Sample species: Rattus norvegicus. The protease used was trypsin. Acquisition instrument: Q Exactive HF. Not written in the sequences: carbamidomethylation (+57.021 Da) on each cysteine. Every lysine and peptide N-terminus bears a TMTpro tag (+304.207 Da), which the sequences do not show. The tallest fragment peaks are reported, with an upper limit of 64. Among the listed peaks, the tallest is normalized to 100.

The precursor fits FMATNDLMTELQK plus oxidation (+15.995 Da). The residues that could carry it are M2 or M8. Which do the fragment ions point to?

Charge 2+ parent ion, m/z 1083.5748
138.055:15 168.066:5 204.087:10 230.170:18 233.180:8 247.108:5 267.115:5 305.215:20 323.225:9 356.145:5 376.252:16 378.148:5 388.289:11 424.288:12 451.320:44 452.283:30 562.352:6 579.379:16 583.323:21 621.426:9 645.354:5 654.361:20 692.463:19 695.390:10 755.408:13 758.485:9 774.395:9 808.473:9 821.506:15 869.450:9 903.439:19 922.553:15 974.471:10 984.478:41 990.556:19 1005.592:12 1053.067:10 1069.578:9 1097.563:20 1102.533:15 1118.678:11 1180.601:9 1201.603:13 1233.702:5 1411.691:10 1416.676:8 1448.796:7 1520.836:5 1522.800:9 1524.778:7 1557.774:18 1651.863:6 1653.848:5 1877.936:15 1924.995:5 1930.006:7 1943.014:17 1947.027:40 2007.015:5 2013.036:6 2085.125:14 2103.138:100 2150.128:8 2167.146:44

It is M8, and not M2, that fits b2 at 583.323, b6 at 984.478 and b7 at 1097.563. The peptide is FMATNDLM[Oxidation]TELQK, with the modification on M8.

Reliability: 99%
Peaks accounted for: {"305.215": "whole tag", "424.288": "a1", "451.320": "y1", "452.283": "b1", "562.352": "y2-17", "579.379": "y2", "583.323": "b2", "654.361": "b3", "692.463": "y3", "755.408": "b4", "821.506": "y4", "869.450": "b5", "922.553": "y5", "984.478": "b6", "1005.592": "y6-64", "1097.563": "b7", "1118.678": "y7-64", "1180.601": "b8-64", "1233.702": "y8-64", "1448.796": "y10-64"}